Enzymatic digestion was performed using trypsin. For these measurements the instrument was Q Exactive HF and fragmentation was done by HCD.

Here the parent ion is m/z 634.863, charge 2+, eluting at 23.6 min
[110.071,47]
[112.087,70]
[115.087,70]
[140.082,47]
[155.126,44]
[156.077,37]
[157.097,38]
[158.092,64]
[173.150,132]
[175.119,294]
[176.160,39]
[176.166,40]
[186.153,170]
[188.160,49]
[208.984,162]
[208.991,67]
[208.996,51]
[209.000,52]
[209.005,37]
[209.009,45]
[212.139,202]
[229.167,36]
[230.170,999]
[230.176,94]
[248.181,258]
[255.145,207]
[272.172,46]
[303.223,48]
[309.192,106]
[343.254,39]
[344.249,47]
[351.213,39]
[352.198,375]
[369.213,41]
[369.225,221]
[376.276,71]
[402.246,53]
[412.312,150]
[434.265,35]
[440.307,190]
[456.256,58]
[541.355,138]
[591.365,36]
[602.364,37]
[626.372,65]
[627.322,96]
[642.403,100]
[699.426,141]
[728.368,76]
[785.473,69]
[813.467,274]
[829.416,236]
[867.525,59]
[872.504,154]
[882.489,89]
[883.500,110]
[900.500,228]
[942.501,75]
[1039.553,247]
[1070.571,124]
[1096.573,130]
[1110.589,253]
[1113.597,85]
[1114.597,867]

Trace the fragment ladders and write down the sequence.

A neutral mass of 1267.711 Da follows from the precursor at m/z 634.863 with charge 2+.

y ladder (C-terminus first), start = water + proton (19.018):
y1 175.119: +156.101 = R
y2 272.172: +97.053 = P
y3 369.225: +97.053 = P
y4 456.256: +87.031 = S
y6 627.322: +171.066 = maybe G + N; order not shown
y7 728.368: +101.046 = T
y8 829.416: +101.048 = T
y9 942.501: +113.085 = L/I
From the last y ion to the intact peptide (MH+): 326.22 = P with the terminal +229.16

b ions in order from the N-terminus, measured from a proton (1.007):
b2 440.307: +439.300 = maybe L/I + P, after taking off the terminal +229.16; order not shown
b3 541.355: +101.048 = T
b4 642.403: +101.048 = T
b5 699.426: +57.023 = G
b6 813.467: +114.041 = N
b7 900.500: +87.033 = S
Beyond the last b ion, up to the whole peptide (MH+, less water): 350.21 = residues left unassigned

Match: [TMT6plex]-PITTGNSPPR, calculated mass 1267.709 Da. The mass differences alone cannot distinguish L from I.

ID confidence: near certain
Matched peaks: 112.087: imm R-NH3, 158.092: y1-NH3, 175.119: y1, 230.170: whole tag, 255.145: y2-NH3, 272.172: y2, 351.213: y3-H2O, 352.198: y3-NH3, 369.225: y3, 412.312: a2, 440.307: b2, 456.256: y4, 541.355: b3, 627.322: y6, 642.403: b4, 699.426: b5, 728.368: y7, 785.473: a6, 813.467: b6, 829.416: y8, 872.504: a7, 882.489: b7-H2O, 900.500: b7, 942.501: y9